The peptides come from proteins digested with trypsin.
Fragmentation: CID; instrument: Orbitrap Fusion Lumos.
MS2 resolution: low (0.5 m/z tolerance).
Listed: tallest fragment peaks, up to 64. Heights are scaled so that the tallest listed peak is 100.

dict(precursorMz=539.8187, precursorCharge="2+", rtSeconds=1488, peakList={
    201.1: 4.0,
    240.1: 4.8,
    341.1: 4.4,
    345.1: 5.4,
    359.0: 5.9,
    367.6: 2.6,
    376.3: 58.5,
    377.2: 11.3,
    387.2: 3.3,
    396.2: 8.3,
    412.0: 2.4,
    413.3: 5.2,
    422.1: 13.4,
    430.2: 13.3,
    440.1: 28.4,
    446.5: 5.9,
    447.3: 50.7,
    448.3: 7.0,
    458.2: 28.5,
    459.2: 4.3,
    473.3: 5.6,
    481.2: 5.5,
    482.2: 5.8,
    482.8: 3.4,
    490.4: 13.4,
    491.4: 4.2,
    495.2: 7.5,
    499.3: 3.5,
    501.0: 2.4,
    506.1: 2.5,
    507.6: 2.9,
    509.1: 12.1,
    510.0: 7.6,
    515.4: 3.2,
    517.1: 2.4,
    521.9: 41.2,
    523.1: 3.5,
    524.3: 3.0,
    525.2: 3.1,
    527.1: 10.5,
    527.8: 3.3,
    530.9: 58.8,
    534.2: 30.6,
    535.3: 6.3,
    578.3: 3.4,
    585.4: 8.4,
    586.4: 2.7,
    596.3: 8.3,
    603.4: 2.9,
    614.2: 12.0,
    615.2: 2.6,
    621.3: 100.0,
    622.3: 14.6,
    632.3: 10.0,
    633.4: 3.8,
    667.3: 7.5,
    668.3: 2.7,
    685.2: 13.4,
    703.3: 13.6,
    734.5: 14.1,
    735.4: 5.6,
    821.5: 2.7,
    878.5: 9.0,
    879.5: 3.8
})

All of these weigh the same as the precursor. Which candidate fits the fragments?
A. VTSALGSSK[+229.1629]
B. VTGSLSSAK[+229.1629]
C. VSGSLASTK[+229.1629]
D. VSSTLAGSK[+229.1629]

Candidate B. b and y ions with a match: 8 for A, 15 for B, 5 for C and 4 for D.

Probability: 99%
Matched peaks: b2 (201.1), b3-H2O (240.1), b4 (345.1), y1 (376.3), y1 13C (377.2), y2-NH3 or a5 (430.2), y2 (447.3), y2 13C (448.3), b5 (458.2), b5 13C (459.2), y8 2+ (490.4), precursor-H2O 2+ (530.9), y3 (534.2), y3 13C (535.3), y4-H2O (603.4), b7-H2O (614.2), b7-H2O 13C (615.2), y4 (621.3), y4 13C (622.3), b7 (632.3), b7 13C (633.4), b8 (703.3), y5 (734.5), y5 13C (735.4), y6 (821.5), y7 (878.5), y7 13C (879.5)